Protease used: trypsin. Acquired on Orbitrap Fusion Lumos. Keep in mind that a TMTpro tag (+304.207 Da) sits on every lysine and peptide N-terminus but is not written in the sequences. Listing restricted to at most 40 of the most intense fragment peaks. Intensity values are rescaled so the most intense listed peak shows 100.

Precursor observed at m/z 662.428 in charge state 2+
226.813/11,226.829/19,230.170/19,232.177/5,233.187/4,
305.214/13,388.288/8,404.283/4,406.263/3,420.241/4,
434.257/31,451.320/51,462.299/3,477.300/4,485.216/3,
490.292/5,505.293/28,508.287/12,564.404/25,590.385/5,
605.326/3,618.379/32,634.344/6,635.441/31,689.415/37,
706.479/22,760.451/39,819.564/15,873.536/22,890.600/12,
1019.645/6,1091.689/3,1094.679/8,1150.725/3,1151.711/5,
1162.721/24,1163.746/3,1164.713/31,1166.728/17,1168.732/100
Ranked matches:
* EALAALK - 90%
* EAIAALK - 5%
Mass alone cannot separate the I and L versions.
Chemical formula: C48[13C]14H108N10[15N]4O16
Monoisotopic mass: 1322.8419 Da
Explained intensity: 55%
Backbone bonds with an ion: 6 of 6
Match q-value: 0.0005
Assignments (best match): 305.214 (cleaved tag) | 406.263 (a1) | 434.257 (b1) | 451.320 (y1) | 477.300 (a2) | 505.293 (b2) | 564.404 (y2) | 590.385 (a3) | 618.379 (b3) | 635.441 (y3) | 689.415 (b4) | 706.479 (y4) | 760.451 (b5) | 819.564 (y5) | 873.536 (b6) | 890.600 (y6)